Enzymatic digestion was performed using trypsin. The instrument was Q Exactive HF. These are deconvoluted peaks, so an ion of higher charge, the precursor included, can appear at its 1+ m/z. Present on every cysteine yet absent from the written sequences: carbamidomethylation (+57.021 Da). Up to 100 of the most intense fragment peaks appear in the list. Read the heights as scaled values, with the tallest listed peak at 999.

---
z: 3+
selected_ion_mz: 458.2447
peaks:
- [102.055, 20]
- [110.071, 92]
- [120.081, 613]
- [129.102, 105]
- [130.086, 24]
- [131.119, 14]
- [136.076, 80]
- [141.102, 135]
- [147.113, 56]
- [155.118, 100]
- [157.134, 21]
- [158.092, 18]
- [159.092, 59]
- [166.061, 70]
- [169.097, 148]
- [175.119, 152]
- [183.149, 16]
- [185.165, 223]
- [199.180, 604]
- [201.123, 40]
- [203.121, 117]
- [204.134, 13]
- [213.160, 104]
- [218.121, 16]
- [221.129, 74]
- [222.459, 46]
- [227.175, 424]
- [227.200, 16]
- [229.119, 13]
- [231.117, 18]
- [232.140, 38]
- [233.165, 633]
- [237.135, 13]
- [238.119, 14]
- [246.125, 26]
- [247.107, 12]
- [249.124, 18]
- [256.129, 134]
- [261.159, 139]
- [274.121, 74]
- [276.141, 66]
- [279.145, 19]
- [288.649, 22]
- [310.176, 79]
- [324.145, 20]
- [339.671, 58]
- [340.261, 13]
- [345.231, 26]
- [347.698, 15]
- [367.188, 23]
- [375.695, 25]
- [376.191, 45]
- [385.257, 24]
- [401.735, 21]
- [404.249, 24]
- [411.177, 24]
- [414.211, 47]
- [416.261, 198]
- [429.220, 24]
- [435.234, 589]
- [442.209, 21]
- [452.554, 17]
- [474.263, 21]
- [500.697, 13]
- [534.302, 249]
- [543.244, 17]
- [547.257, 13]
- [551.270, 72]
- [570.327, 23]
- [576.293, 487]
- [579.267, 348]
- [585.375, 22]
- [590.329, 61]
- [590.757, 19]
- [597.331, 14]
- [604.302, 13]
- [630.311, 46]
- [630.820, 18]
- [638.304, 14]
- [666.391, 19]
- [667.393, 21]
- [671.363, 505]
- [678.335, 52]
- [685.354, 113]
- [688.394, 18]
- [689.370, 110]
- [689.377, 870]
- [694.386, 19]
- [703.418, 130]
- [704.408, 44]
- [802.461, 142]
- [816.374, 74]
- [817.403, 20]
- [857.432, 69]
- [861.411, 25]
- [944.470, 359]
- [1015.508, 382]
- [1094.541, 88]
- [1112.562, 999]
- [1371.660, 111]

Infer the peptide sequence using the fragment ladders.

Taking the precursor at m/z 458.2447 with its charge of 3+, we get a neutral mass of 1371.712 Da.

The y ladder begins at 19.018 (water plus a proton) and is read from the C-terminus:
y1 175.119: +156.101 = R
y3 435.234: +260.115 = maybe L/I + M(+15.99), or P + Y; order not shown
y4 534.302: +99.068 = V
y5 671.363: +137.061 = H
y6 857.432: +186.069 = W
y7 944.470: +87.038 = S
y8 1015.508: +71.038 = A
y9 1112.562: +97.054 = P
MH+ minus the last y ion: 260.16 = maybe F + L/I; order not shown

So far the sequence reads (260.16 Da)PASWHV(260.115 Da)R, with masses in place of the unread parts.

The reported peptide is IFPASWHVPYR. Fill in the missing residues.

IF weighs 260.152, for the gap of 260.16.
PY weighs 260.116, for the gap of 260.115.
Calculated mass 1371.709 Da; observed 1371.712 Da.

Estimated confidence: high, 99%
Peak labels:
110.071	imm H
120.081	imm F
136.076	imm Y
141.102	int. PA-CO
158.092	y1-NH3
159.092	imm W
169.097	int. PA
175.119	y1
218.121	y3²⁺
233.165	a2
237.135	int. HV
238.119	int. PAS-H2O
246.125	int. SW-CO
256.129	int. PAS
261.159	b2
274.121	int. SW
324.145	int. WH
411.177	int. SWH
429.220	y6²⁺
435.234	y3
442.209	int. PASW
534.302	y4
579.267	int. PASWH
630.311	y10²⁺
671.363	y5
678.335	int. PASWHV
857.432	y6
944.470	y7
1015.508	y8
1094.541	y9-H2O
1112.562	y9